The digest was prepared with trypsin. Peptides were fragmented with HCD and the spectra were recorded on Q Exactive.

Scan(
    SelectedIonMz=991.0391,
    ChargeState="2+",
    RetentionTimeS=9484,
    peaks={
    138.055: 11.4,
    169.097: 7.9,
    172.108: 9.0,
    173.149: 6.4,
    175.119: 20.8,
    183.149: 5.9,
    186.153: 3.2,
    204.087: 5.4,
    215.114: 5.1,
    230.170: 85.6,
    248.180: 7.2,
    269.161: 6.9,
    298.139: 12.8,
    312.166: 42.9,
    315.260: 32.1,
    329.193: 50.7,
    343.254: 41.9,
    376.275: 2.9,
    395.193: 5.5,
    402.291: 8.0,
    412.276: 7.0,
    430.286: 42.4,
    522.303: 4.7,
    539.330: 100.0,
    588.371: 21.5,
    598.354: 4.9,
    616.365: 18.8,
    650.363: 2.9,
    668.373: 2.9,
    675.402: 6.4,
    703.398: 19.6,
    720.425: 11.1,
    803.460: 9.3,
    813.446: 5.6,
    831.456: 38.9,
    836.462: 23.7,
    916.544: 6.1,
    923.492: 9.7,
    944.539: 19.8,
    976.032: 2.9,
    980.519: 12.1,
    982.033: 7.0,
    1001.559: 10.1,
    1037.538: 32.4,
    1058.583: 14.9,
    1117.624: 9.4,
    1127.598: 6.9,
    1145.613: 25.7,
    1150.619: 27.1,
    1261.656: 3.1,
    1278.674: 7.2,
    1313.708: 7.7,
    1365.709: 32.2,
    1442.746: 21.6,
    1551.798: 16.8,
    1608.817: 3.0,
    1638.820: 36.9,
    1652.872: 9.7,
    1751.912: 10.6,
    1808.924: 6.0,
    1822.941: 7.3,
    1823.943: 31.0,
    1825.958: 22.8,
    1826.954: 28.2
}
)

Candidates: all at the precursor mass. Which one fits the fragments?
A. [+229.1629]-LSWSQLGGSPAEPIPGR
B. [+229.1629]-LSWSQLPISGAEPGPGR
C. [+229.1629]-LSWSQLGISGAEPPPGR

Option A, [+229.1629]-LSWSQLGGSPAEPIPGR. Totals of matched b and y ions: 25 for A, 15 for B and 17 for C.

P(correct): 99%
Fragment assignments:
169.097 → int. PA
175.119 → y1
215.114 → y2-17
230.170 → tag ion
298.139 → int. PAE
312.166 → y3-17
315.260 → a1
329.193 → y3
343.254 → b1
395.193 → int. PAEP
402.291 → a2
412.276 → b2-18
430.286 → b2
522.303 → y5-17
539.330 → y5
588.371 → a3
598.354 → b3-18
616.365 → b3
650.363 → y6-18
668.373 → y6
675.402 → a4
703.398 → b4
803.460 → a5
813.446 → b5-18
831.456 → b5
836.462 → y8
916.544 → a6
923.492 → y9
944.539 → b6
980.519 → y10
982.033 → prec-18^2+
1001.559 → b7
1037.538 → y11
1058.583 → b8
1117.624 → a9
1127.598 → b9-18
1145.613 → b9
1150.619 → y12
1261.656 → y13-17
1278.674 → y13
1313.708 → b11
1365.709 → y14
1442.746 → b12
1551.798 → y15
1638.820 → y16
1652.872 → b14